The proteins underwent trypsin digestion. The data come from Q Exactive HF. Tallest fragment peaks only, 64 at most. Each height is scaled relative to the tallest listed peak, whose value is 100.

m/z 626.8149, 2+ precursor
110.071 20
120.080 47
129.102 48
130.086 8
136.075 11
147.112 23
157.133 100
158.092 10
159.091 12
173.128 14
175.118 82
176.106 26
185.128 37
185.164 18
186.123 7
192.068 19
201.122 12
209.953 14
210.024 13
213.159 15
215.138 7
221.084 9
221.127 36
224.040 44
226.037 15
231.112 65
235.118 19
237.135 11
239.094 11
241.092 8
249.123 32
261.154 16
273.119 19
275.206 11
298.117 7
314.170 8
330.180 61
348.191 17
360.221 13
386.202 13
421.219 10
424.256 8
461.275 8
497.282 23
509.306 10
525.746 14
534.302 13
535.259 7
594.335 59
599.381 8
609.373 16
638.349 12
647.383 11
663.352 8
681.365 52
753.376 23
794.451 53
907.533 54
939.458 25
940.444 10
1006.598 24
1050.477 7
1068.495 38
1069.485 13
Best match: AIEWDESFKK
Confidence: 0.99
Calculated mass: 1251.6136 Da
Precursor error: +1.4 ppm
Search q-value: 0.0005
Residues the ladder does not order: A1-I2, S7-F8
Interpreted peaks:
* 147.112 = y1+
* 275.206 = y2+
* 509.306 = y4+
* 638.349 = y5+
* 753.376 = y6+
* 939.458 = y7+
* 1068.495 = y8+
* 185.128 = b2+
* 314.170 = b3+
* 129.102 = y1-H2O+
* 130.086 = y1-NH3+
* 1050.477 = y8-H2O+
* 525.746 = y8-H2O++
* 157.133 = a2+
* 120.080 = imm F
* 159.091 = imm W